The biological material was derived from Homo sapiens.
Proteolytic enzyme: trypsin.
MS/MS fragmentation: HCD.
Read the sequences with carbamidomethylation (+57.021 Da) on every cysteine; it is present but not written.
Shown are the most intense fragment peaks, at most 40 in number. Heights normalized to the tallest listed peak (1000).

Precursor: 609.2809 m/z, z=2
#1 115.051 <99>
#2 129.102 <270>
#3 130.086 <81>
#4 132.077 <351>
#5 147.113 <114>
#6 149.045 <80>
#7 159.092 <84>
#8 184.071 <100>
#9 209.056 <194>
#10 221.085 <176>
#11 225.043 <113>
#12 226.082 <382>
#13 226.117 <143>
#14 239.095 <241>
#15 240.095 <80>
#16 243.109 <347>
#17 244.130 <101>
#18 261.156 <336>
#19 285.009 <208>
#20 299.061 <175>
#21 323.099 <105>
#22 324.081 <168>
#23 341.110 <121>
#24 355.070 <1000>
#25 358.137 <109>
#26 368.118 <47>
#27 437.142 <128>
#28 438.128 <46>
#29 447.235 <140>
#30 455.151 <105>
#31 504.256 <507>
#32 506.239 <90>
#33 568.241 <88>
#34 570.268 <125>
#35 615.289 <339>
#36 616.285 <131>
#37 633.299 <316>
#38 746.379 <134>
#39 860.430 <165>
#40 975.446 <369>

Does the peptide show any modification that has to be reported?
Yes, namely deamidation on Q6.

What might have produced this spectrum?
#1 NQDNLQ(+0.98)GWNK | 99%

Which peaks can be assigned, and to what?
504.256: y4 | 226.082: b2-NH3 | 975.446: y8 | 243.109: b2 | 261.156: y2 | 633.299: y5 | 129.102: y1-H2O | 860.430: y7 | 447.235: y3 | 746.379: y6 | 341.110: b3-NH3 | 147.113: y1 | 358.137: b3 | 455.151: b4-NH3 | 244.130: y2-NH3 | 568.241: b5-NH3 | 159.092: Imm-W | 130.086: y1-NH3

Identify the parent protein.
UMP-CMP kinase (CMPK1, P30085), residues 97 to 106.

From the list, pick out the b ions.
b2 and b3.

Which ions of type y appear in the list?
y1, y2, y3, y4, y5, y6, y7 and y8.